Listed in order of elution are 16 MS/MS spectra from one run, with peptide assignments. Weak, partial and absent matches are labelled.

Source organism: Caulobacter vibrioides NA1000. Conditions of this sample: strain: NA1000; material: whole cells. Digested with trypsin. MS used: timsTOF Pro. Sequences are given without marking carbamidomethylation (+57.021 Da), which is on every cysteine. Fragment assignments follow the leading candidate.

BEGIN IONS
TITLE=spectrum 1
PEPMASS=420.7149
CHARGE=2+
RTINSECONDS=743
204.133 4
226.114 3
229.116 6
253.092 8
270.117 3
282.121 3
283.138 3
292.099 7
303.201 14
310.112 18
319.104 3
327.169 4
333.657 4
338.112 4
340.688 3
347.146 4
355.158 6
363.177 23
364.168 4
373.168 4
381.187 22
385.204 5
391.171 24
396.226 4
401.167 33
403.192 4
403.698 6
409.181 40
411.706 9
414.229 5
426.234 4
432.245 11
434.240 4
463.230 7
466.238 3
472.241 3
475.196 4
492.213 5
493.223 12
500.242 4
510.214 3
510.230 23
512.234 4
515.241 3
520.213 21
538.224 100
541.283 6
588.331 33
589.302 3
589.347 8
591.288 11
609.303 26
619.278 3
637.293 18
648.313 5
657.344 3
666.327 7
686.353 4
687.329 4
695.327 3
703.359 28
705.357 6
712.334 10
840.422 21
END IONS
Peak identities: 204.133 (y2 +GK); 303.201 (y3 +V); 432.245 (y4 +E); 588.331 (y6 +GV); 703.359 (y7 +N(+0.98)); 253.092 (b2 +HN(+0.98)); 310.112 (b3 +G); 409.181 (b4 +V); 538.224 (b5 +E); 637.293 (b6 +V); 414.229 (y4-H2O); 292.099 (b3-H2O); 391.171 (b4-H2O); 520.213 (b5-H2O); 619.278 (b6-H2O); 282.121 (a3); 381.187 (a4); 510.230 (a5); 411.706 (prec-H2O++); 840.422 (prec); 229.116 (int(VE)); 385.204 (int(GVEV)); 401.167 (int(N(+0.98)GVE))
Peptide call: HN(+0.98)GVEVGK
Est. probability: 99%

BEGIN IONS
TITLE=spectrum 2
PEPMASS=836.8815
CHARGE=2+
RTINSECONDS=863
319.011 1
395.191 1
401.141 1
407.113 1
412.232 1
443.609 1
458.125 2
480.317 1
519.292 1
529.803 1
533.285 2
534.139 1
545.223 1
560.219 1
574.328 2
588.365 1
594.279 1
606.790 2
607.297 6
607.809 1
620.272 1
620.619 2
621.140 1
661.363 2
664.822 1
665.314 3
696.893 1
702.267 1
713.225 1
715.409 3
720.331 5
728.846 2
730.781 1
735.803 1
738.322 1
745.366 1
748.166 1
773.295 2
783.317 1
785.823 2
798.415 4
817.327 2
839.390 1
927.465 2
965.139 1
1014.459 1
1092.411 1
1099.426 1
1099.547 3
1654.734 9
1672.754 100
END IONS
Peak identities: 574.328 (y5); 661.363 (y6 +S); 798.415 (y7 +H); 927.465 (y8 +E); 1099.547 (y10 +TA); 607.297 (y11++ +N); 664.822 (y12++ +N(+0.98)); 728.846 (y13++ +Q); 1099.426 (b10); 720.331 (y13-NH3++); 1672.754 (prec)
Peptide call: SEQN(+0.98)NTAEHSTGQLR
Est. probability: 70%
Could also be: SEQ(+0.98)NNTAEHSTGQLR 15%; another sequence or form 15%
Localization is not certain.

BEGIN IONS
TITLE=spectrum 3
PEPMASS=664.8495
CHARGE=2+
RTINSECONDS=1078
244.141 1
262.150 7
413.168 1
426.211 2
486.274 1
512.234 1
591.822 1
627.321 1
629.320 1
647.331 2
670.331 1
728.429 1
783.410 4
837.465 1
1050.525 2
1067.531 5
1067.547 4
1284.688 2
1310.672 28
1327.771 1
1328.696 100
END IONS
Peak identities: 262.150 (y2 +SR); 1067.547 (b10); 244.141 (y2-H2O); 670.331 (y6-NH3); 783.410 (y7-NH3); 591.822 (y11-H2O++); 413.168 (b4-NH3); 512.234 (b5-NH3); 837.465 (b8-H2O); 1050.525 (b10-NH3); 1328.696 (prec)
Peptide call: QTEAVIGRPDSR
Est. probability: 60%
Could also be: another sequence or form 40%

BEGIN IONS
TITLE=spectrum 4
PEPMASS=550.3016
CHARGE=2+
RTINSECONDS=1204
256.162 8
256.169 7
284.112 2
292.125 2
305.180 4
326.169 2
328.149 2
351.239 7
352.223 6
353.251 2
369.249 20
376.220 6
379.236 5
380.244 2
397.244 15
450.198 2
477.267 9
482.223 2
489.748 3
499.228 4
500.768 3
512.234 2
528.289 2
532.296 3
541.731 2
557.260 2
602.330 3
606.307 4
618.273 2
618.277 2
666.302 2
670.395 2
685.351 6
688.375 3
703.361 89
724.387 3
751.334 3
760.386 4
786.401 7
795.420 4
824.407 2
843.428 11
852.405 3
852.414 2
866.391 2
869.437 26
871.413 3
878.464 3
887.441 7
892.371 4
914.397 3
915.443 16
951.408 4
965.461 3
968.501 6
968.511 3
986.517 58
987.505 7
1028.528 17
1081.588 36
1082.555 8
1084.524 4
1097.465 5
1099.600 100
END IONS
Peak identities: 305.180 (y3 +TGK); 376.220 (y4 +A); 477.267 (y5 +T); 606.307 (y6 +E); 703.361 (y7 +P); 786.401 (y8 +T(-18.01)); 887.441 (y9 +T); 986.517 (y10 +V); 397.244 (b4); 724.387 (b7 +PET); 795.420 (b8 +A); 685.351 (y7-H2O); 869.437 (y9-H2O); 968.501 (y10-H2O); 379.236 (b4-H2O); 878.464 (b9-H2O); 369.249 (a4); 1099.600 (prec); 328.149 (int(PET))
Peptide call: LVTT(-18.01)PETATGK
Est. probability: 75%
Could also be: LVT(-18.01)TPETATGK 15%
Localization is not certain.

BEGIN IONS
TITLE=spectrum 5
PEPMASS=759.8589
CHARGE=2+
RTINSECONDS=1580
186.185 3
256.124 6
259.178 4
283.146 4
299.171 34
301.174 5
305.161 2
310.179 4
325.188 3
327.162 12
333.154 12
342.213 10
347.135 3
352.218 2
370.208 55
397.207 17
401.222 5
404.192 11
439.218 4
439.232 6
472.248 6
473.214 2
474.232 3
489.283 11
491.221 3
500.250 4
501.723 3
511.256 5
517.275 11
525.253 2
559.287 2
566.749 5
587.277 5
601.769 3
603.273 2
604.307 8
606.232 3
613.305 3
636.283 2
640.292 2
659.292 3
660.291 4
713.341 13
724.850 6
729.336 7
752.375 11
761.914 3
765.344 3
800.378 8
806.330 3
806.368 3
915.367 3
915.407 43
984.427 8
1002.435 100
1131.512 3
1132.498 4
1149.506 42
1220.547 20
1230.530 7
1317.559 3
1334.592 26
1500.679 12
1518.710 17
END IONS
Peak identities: 310.179 (y2 +YK); 397.207 (y3 +S); 511.256 (y4 +N); 713.341 (y6 +TT); 800.378 (y7 +S); 915.407 (y8 +N(+0.98)); 1002.435 (y9 +S); 501.723 (y9++); 1149.506 (y10 +F); 1220.547 (y11 +A); 1334.592 (y12 +N); 299.171 (b3 +AIN); 370.208 (b4 +A); 517.275 (b5 +F); 604.307 (b6 +S); 806.368 (b8 +N(+0.98)S); 984.427 (y9-H2O); 1131.512 (y10-H2O); 566.749 (y10-NH3++); 601.769 (y11-H2O++); 1317.559 (y12-NH3); 659.292 (y12-NH3++); 500.250 (b5-NH3); 587.277 (b6-NH3); 342.213 (a4); 489.283 (a5); 1518.710 (prec); 333.154 (int(NAF))
Peptide call: AINAFSN(+0.98)STTNSYK
Est. probability: 99%

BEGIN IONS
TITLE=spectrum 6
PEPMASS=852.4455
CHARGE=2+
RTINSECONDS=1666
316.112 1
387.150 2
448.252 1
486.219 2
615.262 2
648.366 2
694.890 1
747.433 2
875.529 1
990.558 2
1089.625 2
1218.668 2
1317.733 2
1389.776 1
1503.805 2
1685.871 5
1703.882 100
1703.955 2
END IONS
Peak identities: 448.252 (y4); 648.366 (y6 +TV); 747.433 (y7 +V); 875.529 (y8 +K); 990.558 (y9 +D); 1089.625 (y10 +V); 1218.668 (y11 +E); 1317.733 (y12 +V); 694.890 (y13++ +A); 1503.805 (y14 +D); 316.112 (b3 +EAD); 387.150 (b4 +A); 486.219 (b5 +V); 615.262 (b6 +E); 1703.882 (prec)
Peptide call: EADAVEVDKVTVTATR
Est. probability: 99%

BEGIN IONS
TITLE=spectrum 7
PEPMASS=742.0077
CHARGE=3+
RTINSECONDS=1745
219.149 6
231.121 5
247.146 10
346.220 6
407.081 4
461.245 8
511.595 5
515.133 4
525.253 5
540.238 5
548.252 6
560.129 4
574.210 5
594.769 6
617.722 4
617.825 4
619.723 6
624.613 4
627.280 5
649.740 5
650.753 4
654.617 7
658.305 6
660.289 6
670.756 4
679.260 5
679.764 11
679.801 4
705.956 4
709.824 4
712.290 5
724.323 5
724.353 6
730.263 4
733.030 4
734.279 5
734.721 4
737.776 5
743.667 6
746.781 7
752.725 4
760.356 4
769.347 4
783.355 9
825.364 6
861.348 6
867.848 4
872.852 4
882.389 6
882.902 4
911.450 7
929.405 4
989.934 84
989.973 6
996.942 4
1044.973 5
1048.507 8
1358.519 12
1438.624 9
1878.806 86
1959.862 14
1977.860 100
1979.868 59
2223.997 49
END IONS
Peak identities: 783.355 (y7); 911.450 (y8 +K); 1048.507 (y9 +H); 760.356 (y14++); 882.389 (y16++ +DE); 1878.806 (y17 +D); 1977.860 (y18 +V); 247.146 (b2 +FV); 461.245 (b4 +VD); 1959.862 (y18-H2O); 219.149 (a2); 2223.997 (prec)
Peptide call: FVVDDEN(+0.98)GDLAHKDESFASK
Est. probability: 80%
Could also be: another sequence or form 20%

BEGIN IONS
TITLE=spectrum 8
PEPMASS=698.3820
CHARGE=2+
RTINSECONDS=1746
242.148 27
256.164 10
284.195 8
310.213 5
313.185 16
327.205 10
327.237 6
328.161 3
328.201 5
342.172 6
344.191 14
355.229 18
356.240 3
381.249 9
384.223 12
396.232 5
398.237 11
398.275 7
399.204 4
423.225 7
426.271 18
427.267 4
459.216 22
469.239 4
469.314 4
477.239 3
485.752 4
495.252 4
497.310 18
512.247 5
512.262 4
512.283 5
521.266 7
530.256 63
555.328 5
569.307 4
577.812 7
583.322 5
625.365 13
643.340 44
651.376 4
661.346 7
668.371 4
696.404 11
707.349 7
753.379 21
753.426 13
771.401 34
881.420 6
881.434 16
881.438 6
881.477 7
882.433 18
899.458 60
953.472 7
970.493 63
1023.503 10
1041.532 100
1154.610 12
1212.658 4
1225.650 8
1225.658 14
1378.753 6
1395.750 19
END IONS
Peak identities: 344.191 (y4); 459.216 (y5 +D); 530.256 (y6 +A); 643.340 (y7 +I); 771.401 (y8 +Q); 899.458 (y9 +Q); 970.493 (y10 +A); 485.752 (y10++); 1041.532 (y11 +A); 521.266 (y11++); 1154.610 (y12 +L); 577.812 (y12++); 1225.650 (y13 +A); 242.148 (b3 +AVA); 355.229 (b4 +L); 426.271 (b5 +A); 497.310 (b6 +A); 625.365 (b7 +Q); 753.426 (b8 +Q); 512.247 (y6-H2O); 753.379 (y8-H2O); 881.438 (y9-H2O); 882.433 (y9-NH3); 953.472 (y10-NH3); 477.239 (y10-NH3++); 1023.503 (y11-H2O); 512.262 (y11-H2O++); 569.307 (y12-NH3++); 327.237 (a4); 398.275 (a5); 469.314 (a6); 1395.750 (prec); 256.164 (int(ALA)); 284.195 (int(VAL)); 313.185 (int(QIA)); 328.161 (int(AQQ)); 384.223 (int(LAAQ))
Peptide call: AVALAAQQIADGS(-18.01)AK
Est. probability: 85%
Could also be: another sequence or form 15%

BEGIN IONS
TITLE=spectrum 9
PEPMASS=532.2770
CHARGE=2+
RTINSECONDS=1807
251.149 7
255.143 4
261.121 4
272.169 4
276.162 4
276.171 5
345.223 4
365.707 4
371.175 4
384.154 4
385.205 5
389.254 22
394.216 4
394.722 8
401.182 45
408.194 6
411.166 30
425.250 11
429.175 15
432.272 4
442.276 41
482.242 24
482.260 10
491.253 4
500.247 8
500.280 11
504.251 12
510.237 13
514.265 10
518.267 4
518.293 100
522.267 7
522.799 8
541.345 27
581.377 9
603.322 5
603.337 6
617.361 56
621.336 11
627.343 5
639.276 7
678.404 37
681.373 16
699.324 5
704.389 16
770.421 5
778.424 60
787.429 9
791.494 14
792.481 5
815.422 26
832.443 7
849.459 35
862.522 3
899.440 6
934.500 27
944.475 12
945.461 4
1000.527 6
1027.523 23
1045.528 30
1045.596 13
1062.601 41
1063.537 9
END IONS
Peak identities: 276.162 (y2 +TR); 389.254 (y3 +L); 518.293 (y4 +E); 617.361 (y5 +V); 704.389 (y6 +S); 787.429 (y7 +T(-18.01)); 394.216 (y7++); 934.500 (y8 +F); 500.280 (y4-H2O); 429.175 (b4-H2O); 1063.537 (prec)
Peptide call: EFT(-18.01)SVELTR
Est. probability: 85%
Could also be: another sequence or form 15%

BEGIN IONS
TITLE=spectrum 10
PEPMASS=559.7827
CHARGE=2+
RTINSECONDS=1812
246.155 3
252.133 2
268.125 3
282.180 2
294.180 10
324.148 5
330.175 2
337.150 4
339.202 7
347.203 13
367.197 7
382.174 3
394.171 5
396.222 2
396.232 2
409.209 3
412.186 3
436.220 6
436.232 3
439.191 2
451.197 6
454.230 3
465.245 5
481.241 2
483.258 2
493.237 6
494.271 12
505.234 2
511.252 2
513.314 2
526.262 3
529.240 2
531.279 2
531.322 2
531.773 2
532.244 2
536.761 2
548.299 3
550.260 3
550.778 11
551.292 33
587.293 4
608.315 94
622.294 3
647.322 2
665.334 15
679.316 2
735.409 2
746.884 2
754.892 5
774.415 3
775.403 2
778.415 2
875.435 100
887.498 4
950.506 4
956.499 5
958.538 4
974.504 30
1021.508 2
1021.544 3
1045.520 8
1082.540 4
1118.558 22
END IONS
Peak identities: 246.155 (y2 +AR); 347.203 (y3 +T); 494.271 (y4 +F); 551.292 (y5 +G); 608.315 (y6 +G); 665.334 (y7 +G); 778.415 (y8 +L); 875.435 (y9 +D(-18.01)); 974.504 (y10 +V); 454.230 (b5); 511.252 (b6 +G); 330.175 (y3-NH3); 647.322 (y7-H2O); 956.499 (y10-H2O); 436.220 (b5-H2O); 493.237 (b6-H2O); 550.260 (b7-H2O); 483.258 (a6); 550.778 (prec-H2O++); 1118.558 (prec); 367.197 (int(VD(-18.01)LG))
Peptide call: GSVD(-18.01)LGGGFTAR
Est. probability: 90%

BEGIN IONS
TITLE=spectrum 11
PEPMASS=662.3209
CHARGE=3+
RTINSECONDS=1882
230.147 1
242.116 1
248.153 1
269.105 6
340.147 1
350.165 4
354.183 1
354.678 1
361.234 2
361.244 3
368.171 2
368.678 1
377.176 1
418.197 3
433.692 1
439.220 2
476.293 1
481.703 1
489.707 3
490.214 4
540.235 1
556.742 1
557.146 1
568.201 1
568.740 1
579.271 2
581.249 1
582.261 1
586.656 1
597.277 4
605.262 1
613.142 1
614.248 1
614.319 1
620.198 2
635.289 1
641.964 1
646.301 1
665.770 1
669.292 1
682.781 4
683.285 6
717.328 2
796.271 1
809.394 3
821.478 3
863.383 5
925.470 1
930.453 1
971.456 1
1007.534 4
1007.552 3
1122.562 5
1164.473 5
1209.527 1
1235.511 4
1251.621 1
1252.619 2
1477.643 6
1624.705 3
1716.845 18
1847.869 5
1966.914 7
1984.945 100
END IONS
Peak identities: 361.244 (y3 +LTK); 821.478 (y7); 1007.534 (y9 +GE); 1122.562 (y10 +N(+0.98)); 1251.621 (y11 +E); 809.394 (y15++); 1716.845 (y16 +V); 1847.869 (y17 +M); 269.105 (b2 +HM); 368.171 (b3 +V); 439.220 (b4 +A); 597.277 (b6 +AS); 863.383 (b8 +HE); 489.707 (b9++ +N(+0.98)); 1164.473 (b11 +GE); 1235.511 (b12 +A); 682.781 (b13++ +E); 1477.643 (b14 +L); 1624.705 (b15 +F); 230.147 (y2-H2O); 350.165 (b3-H2O); 579.271 (b6-H2O); 1984.945 (prec); 490.214 (b9++ 13C); 683.285 (b13++ 13C)
Peptide call: HMVAASHEN(+0.98)GEAELFLTK
Est. probability: 99%

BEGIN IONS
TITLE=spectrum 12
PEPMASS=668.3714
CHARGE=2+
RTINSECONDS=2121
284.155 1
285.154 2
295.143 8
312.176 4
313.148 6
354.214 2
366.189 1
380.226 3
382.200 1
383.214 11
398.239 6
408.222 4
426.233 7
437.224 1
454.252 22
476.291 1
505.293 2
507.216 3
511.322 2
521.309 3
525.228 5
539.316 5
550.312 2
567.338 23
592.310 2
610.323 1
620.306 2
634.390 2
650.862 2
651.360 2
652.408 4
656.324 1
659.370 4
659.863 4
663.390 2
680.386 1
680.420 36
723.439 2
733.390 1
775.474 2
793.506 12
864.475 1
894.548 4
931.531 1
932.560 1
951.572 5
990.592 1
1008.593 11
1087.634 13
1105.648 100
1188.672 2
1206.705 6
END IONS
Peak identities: 312.176 (y2 +HR); 383.214 (y3 +A); 454.252 (y4 +A); 567.338 (y5 +L); 680.420 (y6 +L); 793.506 (y7 +I); 894.548 (y8 +T); 951.572 (y9 +G); 476.291 (y9++); 1008.593 (y10 +G); 1105.648 (y11 +P); 1206.705 (y12 +T); 656.324 (b7); 366.189 (y3-NH3); 437.224 (y4-NH3); 550.312 (y5-NH3); 663.390 (y6-NH3); 990.592 (y10-H2O); 1087.634 (y11-H2O); 1188.672 (y12-H2O); 525.228 (b6-H2O); 864.475 (b9-H2O); 659.370 (prec-H2O++); 659.863 (prec-NH3++); 313.148 (int(TPGG)); 426.233 (int(PGGTI)); 539.316 (int(PGGTIL))
Peptide call: ETPGGTILLAAHR
Est. probability: 99%

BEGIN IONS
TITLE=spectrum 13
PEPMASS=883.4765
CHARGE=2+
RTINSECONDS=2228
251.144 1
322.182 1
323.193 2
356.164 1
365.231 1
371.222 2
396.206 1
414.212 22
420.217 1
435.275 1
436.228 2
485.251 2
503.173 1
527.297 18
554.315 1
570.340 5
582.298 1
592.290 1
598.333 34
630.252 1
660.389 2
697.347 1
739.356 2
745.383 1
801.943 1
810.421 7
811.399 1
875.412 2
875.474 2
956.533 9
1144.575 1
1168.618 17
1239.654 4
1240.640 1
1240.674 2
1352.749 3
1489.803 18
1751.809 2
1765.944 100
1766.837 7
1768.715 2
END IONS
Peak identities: 660.389 (y6); 956.533 (y9 +PAQ); 1168.618 (y11 +PD); 1239.654 (y12 +A); 1352.749 (y13 +L); 1489.803 (y14 +H); 801.943 (y15++ +L); 414.212 (b3 +YLH); 527.297 (b4 +L); 598.333 (b5 +A); 810.421 (b7 +PD); 697.347 (b13++); 396.206 (b3-H2O); 570.340 (a5); 1765.944 (prec)
Peptide call: YLHLAPDPAQTEGLLK
Est. probability: 99%

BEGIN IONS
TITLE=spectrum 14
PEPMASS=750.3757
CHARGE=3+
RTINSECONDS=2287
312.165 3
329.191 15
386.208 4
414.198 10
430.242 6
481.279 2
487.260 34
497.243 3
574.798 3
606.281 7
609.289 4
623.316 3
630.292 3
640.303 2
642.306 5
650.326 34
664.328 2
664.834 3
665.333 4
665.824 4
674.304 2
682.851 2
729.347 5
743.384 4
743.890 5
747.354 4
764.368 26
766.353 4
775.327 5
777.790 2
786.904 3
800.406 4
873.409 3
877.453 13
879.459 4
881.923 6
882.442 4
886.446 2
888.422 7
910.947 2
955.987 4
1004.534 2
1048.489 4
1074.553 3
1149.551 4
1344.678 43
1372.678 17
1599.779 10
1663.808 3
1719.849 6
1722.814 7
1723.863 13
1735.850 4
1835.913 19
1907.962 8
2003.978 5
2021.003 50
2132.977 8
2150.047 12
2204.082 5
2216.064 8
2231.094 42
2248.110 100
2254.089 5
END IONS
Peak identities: 329.191 (y3 +PGR); 430.242 (y4 +T); 487.260 (y5 +G); 650.326 (y6 +Y); 764.368 (y7 +N); 877.453 (y8 +L); 682.851 (y12++); 1722.814 (y15 +DKD); 1835.913 (y16 +L); 2021.003 (y18 +NA); 2150.047 (y19 +E); 414.198 (b4); 642.306 (b6 +LD); 1048.489 (b9 +KDY); 630.292 (b11++ +QT(-18.01)); 1372.678 (b12 +I); 743.384 (b13++ +L); 1599.779 (b14 +N); 800.406 (b14++); 881.923 (b15++ +Y); 312.165 (y3-NH3); 747.354 (y7-NH3); 2003.978 (y18-NH3); 873.409 (b15-NH3++); 1344.678 (a12); 743.890 (b13++ 13C)
Peptide call: VENALDKDYQT(-18.01)ILNYGTPGR
Est. probability: 80%
Could also be: another sequence or form 20%

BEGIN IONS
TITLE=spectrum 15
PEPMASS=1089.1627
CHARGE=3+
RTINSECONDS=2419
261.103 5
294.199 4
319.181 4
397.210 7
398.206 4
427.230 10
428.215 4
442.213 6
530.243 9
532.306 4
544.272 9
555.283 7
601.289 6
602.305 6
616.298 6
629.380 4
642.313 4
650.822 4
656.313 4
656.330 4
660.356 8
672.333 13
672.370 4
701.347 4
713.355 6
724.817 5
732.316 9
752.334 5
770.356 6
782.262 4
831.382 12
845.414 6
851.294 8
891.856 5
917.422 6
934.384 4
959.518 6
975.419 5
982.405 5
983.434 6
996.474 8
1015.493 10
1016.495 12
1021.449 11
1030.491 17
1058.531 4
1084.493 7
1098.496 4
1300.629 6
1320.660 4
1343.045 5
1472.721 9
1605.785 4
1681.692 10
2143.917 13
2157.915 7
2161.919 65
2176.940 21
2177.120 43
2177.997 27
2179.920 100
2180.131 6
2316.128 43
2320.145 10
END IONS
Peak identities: 397.210 (y3 +YSK); 544.272 (y4 +F); 601.289 (y5 +G); 672.333 (y6 +A); 1030.491 (y9 +TEQ); 1300.629 (y12 +AAQ); 650.822 (y12++); 442.213 (b4); 770.356 (b8); 917.422 (b9 +F); 1016.495 (b10 +V); 752.334 (b8-H2O)
Peptide call: AIPCAQ(+0.98)AGFVGGGCTMTDAVAAQTEQAGFYSK
Est. probability: 85%
Could also be: another sequence or form 15%

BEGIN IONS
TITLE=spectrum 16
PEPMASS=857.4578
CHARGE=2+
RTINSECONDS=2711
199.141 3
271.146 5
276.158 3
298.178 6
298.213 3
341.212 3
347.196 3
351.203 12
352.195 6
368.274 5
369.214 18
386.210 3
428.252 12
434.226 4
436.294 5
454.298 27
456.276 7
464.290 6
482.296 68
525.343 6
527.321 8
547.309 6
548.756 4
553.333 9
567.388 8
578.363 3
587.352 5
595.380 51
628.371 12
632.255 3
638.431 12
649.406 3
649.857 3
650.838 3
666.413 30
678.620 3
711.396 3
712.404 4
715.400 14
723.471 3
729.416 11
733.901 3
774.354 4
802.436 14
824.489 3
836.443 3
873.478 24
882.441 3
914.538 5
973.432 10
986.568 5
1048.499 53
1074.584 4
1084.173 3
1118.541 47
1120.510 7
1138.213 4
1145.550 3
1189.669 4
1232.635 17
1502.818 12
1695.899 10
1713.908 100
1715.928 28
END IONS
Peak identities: 276.158 (y2 +EK); 347.196 (y3 +A); 434.226 (y4 +S); 547.309 (y5 +L); 1048.499 (y10); 1232.635 (y12 +IA); 298.178 (b3 +PLS); 369.214 (b4 +A); 482.296 (b5 +L); 595.380 (b6 +I); 666.413 (b7 +A); 351.203 (b4-H2O); 464.290 (b5-H2O); 567.388 (a6); 1713.908 (prec); 298.213 (int(ALI))
Peptide call: PLSALIAPDGTMLSAEK
Est. probability: 99%